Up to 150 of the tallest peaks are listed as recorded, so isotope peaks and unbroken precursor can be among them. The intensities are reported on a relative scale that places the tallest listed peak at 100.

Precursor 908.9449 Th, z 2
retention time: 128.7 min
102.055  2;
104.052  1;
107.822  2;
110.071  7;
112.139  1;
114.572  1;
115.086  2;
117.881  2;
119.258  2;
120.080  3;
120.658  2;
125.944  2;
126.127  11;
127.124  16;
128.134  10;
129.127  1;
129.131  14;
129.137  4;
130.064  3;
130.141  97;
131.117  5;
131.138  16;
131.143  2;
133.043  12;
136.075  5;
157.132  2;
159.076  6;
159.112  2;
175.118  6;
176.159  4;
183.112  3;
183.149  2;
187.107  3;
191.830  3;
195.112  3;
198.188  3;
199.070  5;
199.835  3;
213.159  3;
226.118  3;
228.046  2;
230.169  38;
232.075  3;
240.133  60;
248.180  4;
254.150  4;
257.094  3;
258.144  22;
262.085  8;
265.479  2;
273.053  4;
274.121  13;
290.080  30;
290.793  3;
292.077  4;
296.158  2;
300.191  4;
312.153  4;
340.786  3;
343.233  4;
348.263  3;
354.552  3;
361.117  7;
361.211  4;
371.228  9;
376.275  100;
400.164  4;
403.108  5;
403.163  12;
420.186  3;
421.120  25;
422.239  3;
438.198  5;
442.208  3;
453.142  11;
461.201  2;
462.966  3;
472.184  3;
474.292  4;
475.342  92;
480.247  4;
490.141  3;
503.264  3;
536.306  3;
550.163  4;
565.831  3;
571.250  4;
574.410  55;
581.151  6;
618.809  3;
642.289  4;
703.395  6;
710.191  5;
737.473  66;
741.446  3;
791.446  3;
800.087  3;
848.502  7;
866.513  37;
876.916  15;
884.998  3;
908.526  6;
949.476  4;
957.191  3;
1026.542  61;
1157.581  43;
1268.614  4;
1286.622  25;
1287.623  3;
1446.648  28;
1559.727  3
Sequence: ASVLC(+57.02)EMC(+57.02)EYVVK(+229.16)
How sure: very high, 99%
Modifications: carbamidomethylation on C5, carbamidomethylation on C8 and a TMT 6/10/11-plex tag on K13 | Bond coverage: 11 of 12 | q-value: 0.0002 | Protein match: Prosaposin (PSAP, A0ABI7YHN0) | Residues: 358-370 | Organism: Felis catus | Precursor neutral mass: 1815.875 Da | Order taken from the database: A1-S2
Assignments: y1 376.275, y2 475.342, y3 574.410, y4 737.473, y5 866.513, y6 1026.542, y7 1157.581, y8 1286.622, y9 1446.648, y10 1559.727, b2 159.076, b3 258.144, b4 371.228, y5-H2O 848.502, y8-H2O 1268.614, b3-H2O 240.133, b6-H2O 642.289, a4 343.233, SV-CO internal 159.112, SV internal 187.107, VL internal 213.159, C(+57.02)E-CO internal 262.085, LC(+57.02) internal 274.121, C(+57.02)E internal 290.080, MC(+57.02) internal 292.077, SVL internal 300.191, C(+57.02)EM-H2O internal 403.108, LC(+57.02)E internal 403.163, C(+57.02)EM internal 421.120, C(+57.02)EY internal 453.142, EMC(+57.02)E internal 550.163, C(+57.02)EMC(+57.02) internal 581.151, immonium E 102.055, immonium M 104.052, immonium C(cam) 133.043, immonium Y 136.075, whole tag 230.169, tag reporter 126.127, tag reporter 127.124, tag reporter 128.134, tag reporter 129.127, tag reporter 129.131, tag reporter 129.137, tag reporter 130.141, tag reporter 131.138, tag reporter 131.143, y8 iso1 1287.623

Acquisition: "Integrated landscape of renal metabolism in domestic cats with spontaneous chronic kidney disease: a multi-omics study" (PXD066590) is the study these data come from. The sample derives from Felis catus. The sample: material: kidney cortex. Digestion was done with trypsin. For these measurements the instrument was Orbitrap Fusion Lumos.